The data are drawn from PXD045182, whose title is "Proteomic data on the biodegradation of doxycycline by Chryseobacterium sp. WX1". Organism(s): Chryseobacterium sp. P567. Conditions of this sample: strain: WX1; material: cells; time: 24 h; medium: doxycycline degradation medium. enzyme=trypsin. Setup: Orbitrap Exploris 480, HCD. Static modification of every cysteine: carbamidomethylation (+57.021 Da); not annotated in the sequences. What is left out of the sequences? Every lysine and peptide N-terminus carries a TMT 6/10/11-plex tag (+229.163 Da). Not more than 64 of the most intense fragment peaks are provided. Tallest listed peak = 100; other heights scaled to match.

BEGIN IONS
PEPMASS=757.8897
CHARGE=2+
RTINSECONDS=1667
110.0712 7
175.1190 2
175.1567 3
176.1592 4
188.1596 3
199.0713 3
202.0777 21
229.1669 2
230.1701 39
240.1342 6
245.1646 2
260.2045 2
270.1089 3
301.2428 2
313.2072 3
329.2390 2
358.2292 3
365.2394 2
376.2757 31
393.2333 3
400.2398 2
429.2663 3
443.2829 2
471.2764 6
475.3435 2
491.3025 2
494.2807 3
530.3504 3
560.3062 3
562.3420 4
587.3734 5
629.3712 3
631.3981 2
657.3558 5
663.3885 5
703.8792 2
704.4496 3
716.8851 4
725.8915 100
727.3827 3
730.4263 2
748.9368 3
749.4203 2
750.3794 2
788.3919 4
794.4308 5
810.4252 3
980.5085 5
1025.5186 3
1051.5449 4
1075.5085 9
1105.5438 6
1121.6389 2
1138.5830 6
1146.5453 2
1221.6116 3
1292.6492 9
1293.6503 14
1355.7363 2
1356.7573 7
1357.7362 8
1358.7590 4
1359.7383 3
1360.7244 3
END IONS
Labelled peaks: {"y1 +K": 376.28, "y2 +D": 491.30, "y3 +A": 562.34, "y4 +T": 663.39, "y5 +M": 794.43, "y6 +W": 980.51, "y7 +A": 1051.54, "y8 +S": 1138.58, "b2-CH4SO": 400.24, "b3-CH4SO": 471.28, "b4-CH4SO": 657.36, "b5-CH4SO": 788.39, "b8-CH4SO": 1075.51, "p-CH4SO(2+)": 725.89, "cleaved tag": 230.17}
Candidate: M(+15.99)SAWMTADK
Chance of being right: 0.90
Precursor mass error: -1.7 ppm
Bond coverage: 8 of 8
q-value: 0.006
Order taken from the database: none